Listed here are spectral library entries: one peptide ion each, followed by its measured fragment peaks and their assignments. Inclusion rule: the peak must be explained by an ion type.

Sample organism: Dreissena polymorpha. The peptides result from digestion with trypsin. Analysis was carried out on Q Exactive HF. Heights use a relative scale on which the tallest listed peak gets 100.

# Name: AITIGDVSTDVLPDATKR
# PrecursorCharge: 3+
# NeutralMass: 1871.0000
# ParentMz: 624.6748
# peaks
157.134 | 90 [a2]
175.119 | 23 [y1]
185.129 | 39 [b2]
187.108 | 10 [internal VS]
187.144 | 77 [internal IT-CO]
197.128 | 6 [internal IT-H2O]
215.138 | 25 [internal IT]
268.165 | 29 [b3-H2O]
272.124 | 9 [internal GDV]
286.140 | 11 [internal IGD]
286.176 | 21 [b3]
344.192 | 18 [y6²⁺]
387.191 | 9 [internal TIGD]
403.181 | 10 [internal DVST]
475.300 | 34 [y4]
590.324 | 6 [y5]
687.378 | 100 [y6]
737.381 | 9 [y14²⁺]
800.461 | 47 [y7]
899.527 | 26 [y8]
1014.550 | 26 [y9]
1115.614 | 23 [y10]
1202.631 | 39 [y11]
Posterior probability: 99%

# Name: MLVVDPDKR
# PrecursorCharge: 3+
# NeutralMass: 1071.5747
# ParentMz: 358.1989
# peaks
84.081 | 23 [K-NH3 immonium]
86.097 | 100 [L/I immonium]
104.053 | 22 [M immonium]
158.092 | 5 [y1-NH3]
175.119 | 32 [y1]
185.165 | 15 [internal LV-CO]
213.159 | 5 [internal LV]
217.137 | 25 [a2]
258.150 | 28 [y4²⁺]
303.214 | 43 [y2]
418.242 | 5 [y3]
515.296 | 29 [y4]
630.313 | 5 [y5]
729.382 | 5 [y6]
Posterior probability: 99%

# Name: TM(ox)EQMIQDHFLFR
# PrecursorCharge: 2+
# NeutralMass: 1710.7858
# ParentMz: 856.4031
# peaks
120.081 | 23 [F immonium]
175.119 | 54 [y1]
185.092 | 23 [b2-CH4SO]
231.080 | 8 [b2-H2O]
249.092 | 41 [b2]
258.109 | 9 [internal EQ]
314.133 | 9 [b3-CH4SO]
322.187 | 27 [y2]
378.131 | 13 [b3]
435.268 | 21 [y3]
506.188 | 21 [b4]
582.338 | 29 [y4]
719.401 | 100 [y5]
723.349 | 8 [y11-H2O²⁺]
824.395 | 11 [parent-CH4SO²⁺]
834.426 | 41 [y6]
945.460 | 9 [y7-NH3]
962.484 | 88 [y7]
1075.569 | 73 [y8]
1206.603 | 52 [y9]
1317.636 | 10 [y10-NH3]
1334.667 | 11 [y10]
1463.715 | 35 [y11]
Posterior probability: 99%

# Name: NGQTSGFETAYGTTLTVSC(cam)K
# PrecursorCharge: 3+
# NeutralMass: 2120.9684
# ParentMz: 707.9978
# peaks
147.113 | 31 [y1]
172.071 | 22 [b2]
173.092 | 21 [internal TA]
201.123 | 16 [internal TV]
283.103 | 23 [b3-NH3]
300.130 | 40 [b3]
307.143 | 42 [y2]
394.176 | 100 [y3]
488.212 | 18 [b5]
493.242 | 44 [y4]
594.292 | 79 [y5]
808.432 | 35 [y7]
904.389 | 16 [b9-H2O]
909.476 | 27 [y8]
948.479 | 25 [y9-H2O]
949.471 | 17 [y9-NH3]
966.494 | 85 [y9]
1111.540 | 21 [y10-H2O]
1129.554 | 47 [y10]
Posterior probability: 99%

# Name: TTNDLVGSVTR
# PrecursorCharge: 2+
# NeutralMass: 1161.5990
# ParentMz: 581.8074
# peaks
86.097 | 70 [L/I immonium]
87.056 | 17 [N immonium]
129.102 | 65 [internal VG-CO]
157.097 | 19 [internal VG]
175.105 | 33 [a2]
175.121 | 17 [y1]
185.092 | 17 [b2-H2O]
201.124 | 16 [internal VT]
203.103 | 27 [b2]
216.097 | 5 [internal TN]
229.117 | 6 [internal DL]
230.076 | 16 [internal ND]
259.140 | 7 [y2-NH3]
276.168 | 6 [y2]
331.123 | 8 [internal TND]
343.160 | 9 [internal NDL]
432.172 | 20 [b4]
462.267 | 14 [y4]
519.288 | 100 [y5]
618.357 | 92 [y6]
731.442 | 32 [y7]
846.465 | 26 [y8]
960.518 | 48 [y9]
Posterior probability: 99%